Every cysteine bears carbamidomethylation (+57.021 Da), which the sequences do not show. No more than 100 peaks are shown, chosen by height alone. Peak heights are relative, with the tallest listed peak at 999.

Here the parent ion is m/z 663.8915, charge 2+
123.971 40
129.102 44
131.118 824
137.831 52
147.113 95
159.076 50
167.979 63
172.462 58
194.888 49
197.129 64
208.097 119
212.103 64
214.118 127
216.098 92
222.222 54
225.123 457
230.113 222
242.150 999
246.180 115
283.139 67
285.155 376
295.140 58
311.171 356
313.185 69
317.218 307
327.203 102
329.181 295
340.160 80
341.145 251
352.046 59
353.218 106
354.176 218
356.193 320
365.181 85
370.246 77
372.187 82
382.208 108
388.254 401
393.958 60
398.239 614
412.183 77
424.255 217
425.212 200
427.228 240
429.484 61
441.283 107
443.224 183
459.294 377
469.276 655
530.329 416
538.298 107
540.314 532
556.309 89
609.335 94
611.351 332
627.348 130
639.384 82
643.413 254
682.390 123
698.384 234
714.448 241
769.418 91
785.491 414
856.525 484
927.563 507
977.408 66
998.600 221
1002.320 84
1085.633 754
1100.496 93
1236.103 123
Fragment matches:
- y1-H2O+, 129.102
- y1+, 147.113
- internal SA, 159.076
- internal SAA-H2O, 212.103
- internal AAA, 214.118
- internal QS, 216.098
- b2-NH3+, 225.123
- internal SAA, 230.113
- b2+, 242.150
- y2+, 246.180
- internal AAAA, 285.155
- b3-H2O+, 311.171
- internal AAAV, 313.185
- y3+, 317.218
- internal AAAL, 327.203
- b3+, 329.181
- y4-H2O+, 370.246
- b4-H2O+, 382.208
- y4+, 388.254
- y5+, 459.294
- y6+, 530.329
- y7+, 643.413
- y8+, 714.448
- y9+, 785.491
- y10+, 856.525
- y11+, 927.563
- y12+, 998.600
- y13+, 1085.633
Proposed peptide: LQSAAAAALAAAAVK
How sure: high
Not ruled out: none in contention
Monoisotopic mass: 1325.7667 Da
Share of listed intensity explained: 53%
Backbone bonds with an ion: 13 of 14
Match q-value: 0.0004
Observed mass: 1325.768 Da
Order taken from the database: L1-Q2

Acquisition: The sample was digested using trypsin. Tandem mass spectra were obtained on Orbitrap Fusion.